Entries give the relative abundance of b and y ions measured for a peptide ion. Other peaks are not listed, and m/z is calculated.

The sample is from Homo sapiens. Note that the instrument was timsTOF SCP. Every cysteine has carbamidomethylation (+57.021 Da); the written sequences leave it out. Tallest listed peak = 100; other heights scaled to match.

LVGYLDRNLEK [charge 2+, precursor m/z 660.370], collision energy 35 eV
270.181 ... 80 [b3]
433.245 ... 86 [b4]
503.282 ... 100 [y4]
659.383 ... 42 [y5]
661.356 ... 21 [b6]
774.410 ... 82 [y6]
887.495 ... 84 [y7]
931.500 ... 68 [b8]
1107.579 ... 61 [y9]

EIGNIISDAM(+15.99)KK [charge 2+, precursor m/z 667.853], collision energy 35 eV
243.134 ... 23 [b2]
275.208 ... 34 [y2]
300.155 ... 38 [b3]
414.198 ... 38 [b4]
422.243 ... 46 [y3]
493.280 ... 92 [y4]
527.282 ... 95 [b5]
608.307 ... 57 [y5]
640.366 ... 36 [b6]
695.339 ... 62 [y6]
808.423 ... 100 [y7]
842.425 ... 32 [b8]
921.507 ... 75 [y8]
1035.550 ... 31 [y9]
1060.498 ... 17 [b10]
1092.572 ... 42 [y10]
1188.593 ... 15 [b11]

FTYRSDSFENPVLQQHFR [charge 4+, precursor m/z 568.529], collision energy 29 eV
322.187 ... 47 [y2]
385.677 ... 44 [b6²⁺]
414.727 ... 28 [y6²⁺]
459.246 ... 33 [y3]
512.788 ... 57 [y8²⁺]
568.288 ... 25 [b4]
569.809 ... 71 [y9²⁺]
587.305 ... 61 [y4]
624.270 ... 21 [b10²⁺]
634.331 ... 55 [y10²⁺]
715.363 ... 51 [y5]
722.331 ... 31 [b12²⁺]
751.381 ... 63 [y12²⁺]
770.347 ... 22 [b6]
828.448 ... 100 [y6]
857.379 ... 44 [b7]
927.516 ... 20 [y7]
1004.447 ... 23 [b8]
1024.569 ... 33 [y8]
1133.490 ... 46 [b9]
1247.533 ... 36 [b10]

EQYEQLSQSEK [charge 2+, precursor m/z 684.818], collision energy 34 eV
421.172 ... 32 [b3]
578.278 ... 100 [y5]
691.362 ... 36 [y6]
791.357 ... 15 [b6]
819.421 ... 24 [y7]
1111.527 ... 34 [y9]

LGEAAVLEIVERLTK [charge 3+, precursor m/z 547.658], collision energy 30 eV
371.193 ... 67 [b4]
517.346 ... 100 [y4]
671.409 ... 44 [y12²⁺]
745.457 ... 85 [y6]
764.441 ... 75 [y14²⁺]
987.583 ... 59 [y8]
1100.667 ... 55 [y9]

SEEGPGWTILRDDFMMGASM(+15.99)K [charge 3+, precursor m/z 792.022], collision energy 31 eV
509.239 ... 45 [y5]
709.317 ... 92 [y12²⁺]
743.299 ... 100 [b7]
918.388 ... 42 [y8]
986.460 ... 45 [y17²⁺]
1014.971 ... 79 [y18²⁺]
1079.492 ... 56 [y19²⁺]

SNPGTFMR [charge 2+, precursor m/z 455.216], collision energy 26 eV
306.159 ... 65 [y2]
453.228 ... 20 [y3]
554.276 ... 71 [y4]
611.297 ... 99 [y5]
708.350 ... 100 [y6]

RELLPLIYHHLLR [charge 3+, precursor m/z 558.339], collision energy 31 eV
288.203 ... 45 [y2]
305.190 ... 54 [b5²⁺]
338.206 ... 53 [y5²⁺]
399.235 ... 38 [b3]
401.287 ... 23 [y3]
419.738 ... 60 [y6²⁺]
476.280 ... 38 [y7²⁺]
512.319 ... 66 [b4]
538.346 ... 100 [y4]
568.335 ... 35 [b9²⁺]
581.348 ... 12 [y9²⁺]
636.864 ... 26 [b10²⁺]
675.405 ... 47 [y5]
693.406 ... 33 [b11²⁺]
694.432 ... 24 [y11²⁺]
722.456 ... 43 [b6]
835.540 ... 40 [b7]
838.468 ... 36 [y6]
998.603 ... 30 [b8]

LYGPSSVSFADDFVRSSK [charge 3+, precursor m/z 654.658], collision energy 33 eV
277.155 ... 42 [b2]
334.176 ... 34 [b3]
419.725 ... 31 [y7²⁺]
477.238 ... 30 [y8²⁺]
477.278 ... 20 [y4]
512.757 ... 23 [y9²⁺]
576.346 ... 19 [y5]
605.293 ... 22 [b6]
629.807 ... 20 [y11²⁺]
679.341 ... 3 [y12²⁺]
722.857 ... 62 [y13²⁺]
723.415 ... 29 [y6]
766.373 ... 28 [y14²⁺]
791.393 ... 15 [b8]
814.899 ... 23 [y15²⁺]
838.442 ... 20 [y7]
843.410 ... 100 [y16²⁺]
908.431 ... 22 [b17²⁺]
924.942 ... 32 [y17²⁺]
953.469 ... 25 [y8]
1024.506 ... 29 [y9]
1258.606 ... 20 [y11]

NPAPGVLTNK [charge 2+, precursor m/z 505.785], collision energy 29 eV
212.103 ... 65 [b2]
261.156 ... 19 [y2]
283.140 ... 91 [b3]
362.203 ... 100 [y3]
380.193 ... 61 [b4]
437.214 ... 79 [b5]
574.356 ... 96 [y5]
631.377 ... 53 [y6]
728.430 ... 79 [y7]
799.467 ... 68 [y8]

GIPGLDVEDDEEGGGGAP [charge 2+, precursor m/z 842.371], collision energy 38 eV
244.129 ... 100 [y3]
415.194 ... 77 [y6]
438.271 ... 84 [b5]
544.236 ... 97 [y7]
553.298 ... 72 [b6]
652.366 ... 27 [b7]
673.279 ... 93 [y8]
781.409 ... 66 [b8]
788.306 ... 58 [y9]
896.436 ... 71 [b9]
1011.463 ... 59 [b10]
1032.375 ... 40 [y11]
1326.570 ... 39 [b13]
1497.634 ... 49 [b16]